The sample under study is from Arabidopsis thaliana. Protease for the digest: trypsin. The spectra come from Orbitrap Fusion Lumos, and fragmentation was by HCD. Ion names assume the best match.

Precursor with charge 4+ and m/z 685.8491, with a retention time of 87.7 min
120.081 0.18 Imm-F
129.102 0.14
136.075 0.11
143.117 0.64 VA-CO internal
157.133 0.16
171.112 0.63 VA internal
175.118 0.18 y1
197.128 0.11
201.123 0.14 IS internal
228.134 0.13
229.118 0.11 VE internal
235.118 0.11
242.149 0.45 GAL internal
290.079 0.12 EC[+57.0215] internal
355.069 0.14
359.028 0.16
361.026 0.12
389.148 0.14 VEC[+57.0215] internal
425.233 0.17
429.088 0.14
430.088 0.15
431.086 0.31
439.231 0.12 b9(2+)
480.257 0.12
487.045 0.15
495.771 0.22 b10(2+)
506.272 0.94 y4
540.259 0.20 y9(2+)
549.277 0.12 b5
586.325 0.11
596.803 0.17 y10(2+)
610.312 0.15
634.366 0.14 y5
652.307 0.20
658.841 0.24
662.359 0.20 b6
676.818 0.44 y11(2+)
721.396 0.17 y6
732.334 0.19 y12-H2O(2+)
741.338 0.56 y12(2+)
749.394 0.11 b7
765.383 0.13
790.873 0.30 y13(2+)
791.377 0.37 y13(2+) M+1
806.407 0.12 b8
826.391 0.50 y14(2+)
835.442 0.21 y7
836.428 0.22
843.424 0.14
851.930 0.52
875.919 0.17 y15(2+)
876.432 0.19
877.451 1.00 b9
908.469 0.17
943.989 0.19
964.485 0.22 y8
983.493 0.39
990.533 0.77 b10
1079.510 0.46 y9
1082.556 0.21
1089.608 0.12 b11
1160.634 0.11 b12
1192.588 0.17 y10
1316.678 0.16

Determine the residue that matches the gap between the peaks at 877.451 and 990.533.
They sit 113.082 apart, and that matches leucine or isoleucine (L/I) (residue mass 113.084).

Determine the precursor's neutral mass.
From (m/z − 1.00728) × 4 we get 2739.367 Da.

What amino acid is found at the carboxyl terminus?
Arginine, written R.

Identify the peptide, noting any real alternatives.
SPNHLISGALVAVEC[+57.0215]IDENSKPSFR
Match probability: 99%

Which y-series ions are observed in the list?
y1, y4, y5, y6, y7, y8, y9, y10, y11, y12, y13, y14 and y15.